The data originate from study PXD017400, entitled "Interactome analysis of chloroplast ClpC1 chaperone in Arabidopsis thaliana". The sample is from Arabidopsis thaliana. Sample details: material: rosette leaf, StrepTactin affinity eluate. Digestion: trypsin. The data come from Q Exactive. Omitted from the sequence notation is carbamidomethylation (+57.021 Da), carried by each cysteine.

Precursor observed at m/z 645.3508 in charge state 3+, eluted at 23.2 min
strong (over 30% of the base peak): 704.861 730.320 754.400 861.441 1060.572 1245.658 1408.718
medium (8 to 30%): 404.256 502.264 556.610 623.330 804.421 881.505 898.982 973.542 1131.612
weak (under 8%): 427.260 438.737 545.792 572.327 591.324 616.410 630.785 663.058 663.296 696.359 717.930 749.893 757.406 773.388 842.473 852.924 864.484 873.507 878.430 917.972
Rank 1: VLDVVYNASNNELVRTK
Chance of being right: 99%
Formula: C84H140N24O28
Theoretical neutral mass: 1933.0269 Da
Precursor mass error: +1.9 ppm
Cleavages seen: 10 of 16
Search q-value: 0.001
From protein: Small ribosomal subunit protein eS8z (RPS8A, Q93VG5)
Location: 79-95
Order not fixed by the main ion series: D3-V4, N10-E12, L13-V14, R15-K17
Assigned peaks: {"y3": 404.256, "y5": 616.410, "y8": 973.542, "y9": 1060.572, "y10": 1131.612, "y11": 1245.658, "y11++": 623.330, "y12": 1408.718, "y12++": 704.861, "y13++": 754.400, "y15++": 861.441, "y16++": 917.972, "b4": 427.260, "y7-NH3": 842.473, "y12-NH3++": 696.359, "y15-NH3++": 852.924}